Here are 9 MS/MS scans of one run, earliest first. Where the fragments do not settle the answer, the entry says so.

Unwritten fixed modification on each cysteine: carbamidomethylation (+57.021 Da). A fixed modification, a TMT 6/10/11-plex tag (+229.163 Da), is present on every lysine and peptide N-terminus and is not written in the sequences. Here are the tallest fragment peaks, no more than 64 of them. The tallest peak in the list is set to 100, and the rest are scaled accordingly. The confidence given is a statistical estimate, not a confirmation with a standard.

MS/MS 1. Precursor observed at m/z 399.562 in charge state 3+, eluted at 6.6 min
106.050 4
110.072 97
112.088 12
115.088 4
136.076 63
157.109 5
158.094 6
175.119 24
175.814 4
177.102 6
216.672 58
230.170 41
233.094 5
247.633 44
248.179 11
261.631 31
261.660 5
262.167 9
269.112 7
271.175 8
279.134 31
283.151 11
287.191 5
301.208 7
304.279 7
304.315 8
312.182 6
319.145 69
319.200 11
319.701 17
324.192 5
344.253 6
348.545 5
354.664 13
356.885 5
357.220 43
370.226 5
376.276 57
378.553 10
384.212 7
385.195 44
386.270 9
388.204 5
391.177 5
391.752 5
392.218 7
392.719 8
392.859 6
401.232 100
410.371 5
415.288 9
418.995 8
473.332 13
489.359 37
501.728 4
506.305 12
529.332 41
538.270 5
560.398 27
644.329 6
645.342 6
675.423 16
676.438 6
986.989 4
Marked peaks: none made
Putative peptide: no confident match

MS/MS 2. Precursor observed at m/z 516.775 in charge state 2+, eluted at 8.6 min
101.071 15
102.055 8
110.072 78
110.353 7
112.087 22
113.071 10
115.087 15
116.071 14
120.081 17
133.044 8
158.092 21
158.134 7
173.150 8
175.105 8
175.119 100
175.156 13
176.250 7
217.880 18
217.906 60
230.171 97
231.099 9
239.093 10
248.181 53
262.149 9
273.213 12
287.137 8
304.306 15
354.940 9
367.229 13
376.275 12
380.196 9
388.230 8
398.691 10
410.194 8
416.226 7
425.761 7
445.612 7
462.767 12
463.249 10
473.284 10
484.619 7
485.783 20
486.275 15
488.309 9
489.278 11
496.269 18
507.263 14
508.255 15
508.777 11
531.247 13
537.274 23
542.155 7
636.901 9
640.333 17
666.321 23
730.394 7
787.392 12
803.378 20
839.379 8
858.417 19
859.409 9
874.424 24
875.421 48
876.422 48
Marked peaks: 175.119 is y(1); 537.274 is y(5); 666.321 is y(6); 367.229 is b(1); 496.269 is b(2); 640.333 is b(4); 787.392 is b(5); 858.417 is b(6); 158.092 is y(1)-NH3; 508.255 is precursor-NH3^2; 102.055 is immonium E; 110.072 is immonium H; 112.087 is immonium R-NH3; 120.081 is immonium F; 230.171 is whole tag
Putative peptide: HEGSFAR
Conf.: 65%
Runners-up: none

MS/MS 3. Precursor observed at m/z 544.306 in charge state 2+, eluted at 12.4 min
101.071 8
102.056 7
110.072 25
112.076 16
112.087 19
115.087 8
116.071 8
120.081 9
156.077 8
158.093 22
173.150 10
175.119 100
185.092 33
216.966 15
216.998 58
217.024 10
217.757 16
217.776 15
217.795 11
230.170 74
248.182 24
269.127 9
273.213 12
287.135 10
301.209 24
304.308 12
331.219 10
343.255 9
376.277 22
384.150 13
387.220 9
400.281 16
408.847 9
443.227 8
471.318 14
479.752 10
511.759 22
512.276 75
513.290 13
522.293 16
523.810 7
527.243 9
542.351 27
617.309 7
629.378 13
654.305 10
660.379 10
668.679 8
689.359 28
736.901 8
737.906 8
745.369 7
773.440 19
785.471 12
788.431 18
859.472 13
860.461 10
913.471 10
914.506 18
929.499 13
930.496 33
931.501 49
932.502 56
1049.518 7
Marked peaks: none made
Putative peptide: no peptide assigned

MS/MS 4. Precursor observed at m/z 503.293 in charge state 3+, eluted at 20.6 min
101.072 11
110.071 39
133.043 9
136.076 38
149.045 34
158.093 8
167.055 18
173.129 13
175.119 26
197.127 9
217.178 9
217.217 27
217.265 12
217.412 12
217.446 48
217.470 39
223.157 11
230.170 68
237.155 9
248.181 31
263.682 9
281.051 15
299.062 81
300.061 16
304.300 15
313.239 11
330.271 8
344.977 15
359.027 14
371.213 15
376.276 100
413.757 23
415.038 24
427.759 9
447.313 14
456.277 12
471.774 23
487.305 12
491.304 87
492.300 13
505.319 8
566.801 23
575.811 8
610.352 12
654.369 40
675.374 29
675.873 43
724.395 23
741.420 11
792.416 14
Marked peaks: 376.276 is y(1); 491.304 is y(2); 654.369 is y(3); 237.155 is b(2)^2; 741.420 is b(5); 371.213 is b(5)^2; 427.759 is b(6)^2; 566.801 is b(8)^2; 456.277 is b(2)-NH3; 610.352 is b(4)-NH3; 724.395 is b(5)-NH3; 136.076 is immonium Y; 230.170 is whole tag
Putative peptide: RSPGNLYDK
Conf.: 85%
Runners-up: none
Matched intensity: 37%
Bonds covered: 5 of 8
Organism: Rattus norvegicus

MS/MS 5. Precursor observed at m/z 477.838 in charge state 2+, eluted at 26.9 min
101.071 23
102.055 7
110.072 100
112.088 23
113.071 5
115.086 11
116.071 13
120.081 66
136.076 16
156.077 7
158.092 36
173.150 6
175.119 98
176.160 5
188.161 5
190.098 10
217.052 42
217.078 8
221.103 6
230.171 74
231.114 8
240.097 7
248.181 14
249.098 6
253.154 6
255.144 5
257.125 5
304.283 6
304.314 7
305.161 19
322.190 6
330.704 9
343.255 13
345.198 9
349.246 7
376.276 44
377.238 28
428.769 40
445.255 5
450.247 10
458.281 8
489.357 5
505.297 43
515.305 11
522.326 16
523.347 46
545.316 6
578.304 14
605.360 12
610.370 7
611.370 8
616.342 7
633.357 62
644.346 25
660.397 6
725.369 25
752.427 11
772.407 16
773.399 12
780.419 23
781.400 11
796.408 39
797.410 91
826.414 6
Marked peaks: none made
Putative peptide: no confident match

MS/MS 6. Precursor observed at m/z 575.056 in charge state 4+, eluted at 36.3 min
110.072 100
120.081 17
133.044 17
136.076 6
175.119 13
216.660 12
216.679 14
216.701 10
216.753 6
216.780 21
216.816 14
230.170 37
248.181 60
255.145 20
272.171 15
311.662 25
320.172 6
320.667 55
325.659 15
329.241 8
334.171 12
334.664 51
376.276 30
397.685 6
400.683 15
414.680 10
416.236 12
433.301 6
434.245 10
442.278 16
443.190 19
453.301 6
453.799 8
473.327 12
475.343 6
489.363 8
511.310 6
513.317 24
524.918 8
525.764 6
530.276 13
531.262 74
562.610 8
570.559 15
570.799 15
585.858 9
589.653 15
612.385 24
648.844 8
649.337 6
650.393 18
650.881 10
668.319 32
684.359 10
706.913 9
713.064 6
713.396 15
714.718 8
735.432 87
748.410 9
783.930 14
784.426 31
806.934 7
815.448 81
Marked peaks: none made
Putative peptide: no confident match

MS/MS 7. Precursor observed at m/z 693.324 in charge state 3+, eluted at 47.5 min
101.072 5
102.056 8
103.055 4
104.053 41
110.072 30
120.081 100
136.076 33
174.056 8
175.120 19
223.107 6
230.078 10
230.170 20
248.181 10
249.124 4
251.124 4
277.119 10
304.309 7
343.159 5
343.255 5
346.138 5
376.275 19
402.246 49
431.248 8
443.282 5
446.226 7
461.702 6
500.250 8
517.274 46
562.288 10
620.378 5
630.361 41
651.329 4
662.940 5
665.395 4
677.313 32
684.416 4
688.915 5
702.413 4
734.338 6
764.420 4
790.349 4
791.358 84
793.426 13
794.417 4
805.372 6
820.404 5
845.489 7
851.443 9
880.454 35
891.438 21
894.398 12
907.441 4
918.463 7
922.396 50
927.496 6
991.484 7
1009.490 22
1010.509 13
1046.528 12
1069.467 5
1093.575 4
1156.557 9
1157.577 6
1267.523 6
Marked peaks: none made
Putative peptide: not identified

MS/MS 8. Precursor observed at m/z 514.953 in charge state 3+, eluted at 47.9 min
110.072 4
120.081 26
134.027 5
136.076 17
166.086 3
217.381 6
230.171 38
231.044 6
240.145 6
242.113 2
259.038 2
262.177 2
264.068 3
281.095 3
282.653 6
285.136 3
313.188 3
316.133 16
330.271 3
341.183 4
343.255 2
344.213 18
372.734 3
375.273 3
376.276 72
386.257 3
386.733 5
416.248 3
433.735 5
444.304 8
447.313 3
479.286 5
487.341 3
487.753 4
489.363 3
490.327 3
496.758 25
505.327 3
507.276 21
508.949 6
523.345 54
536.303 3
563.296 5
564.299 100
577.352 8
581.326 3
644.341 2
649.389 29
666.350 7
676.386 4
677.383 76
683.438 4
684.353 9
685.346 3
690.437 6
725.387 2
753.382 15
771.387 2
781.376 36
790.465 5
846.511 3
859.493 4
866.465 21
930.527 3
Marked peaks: none made
Putative peptide: no confident match

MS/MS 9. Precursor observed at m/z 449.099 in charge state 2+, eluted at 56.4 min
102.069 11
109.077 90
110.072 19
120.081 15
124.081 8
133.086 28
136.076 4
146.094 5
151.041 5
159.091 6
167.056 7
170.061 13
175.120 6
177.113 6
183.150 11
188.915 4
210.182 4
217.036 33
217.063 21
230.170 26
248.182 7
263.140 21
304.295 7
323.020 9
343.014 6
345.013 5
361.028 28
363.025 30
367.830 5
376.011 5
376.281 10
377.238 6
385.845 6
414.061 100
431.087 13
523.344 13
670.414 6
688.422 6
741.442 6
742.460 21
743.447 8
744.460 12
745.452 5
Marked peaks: none made
Putative peptide: unknown

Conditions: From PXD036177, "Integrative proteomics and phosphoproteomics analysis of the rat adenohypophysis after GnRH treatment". Species of origin: Rattus norvegicus. Sample conditions: material: adenohypophysis; multiplexed conditions: negative control and GnRH (gonadorelin) treated. Proteins were proteolysed with trypsin. Instrument = Q Exactive HF; fragmentation = HCD.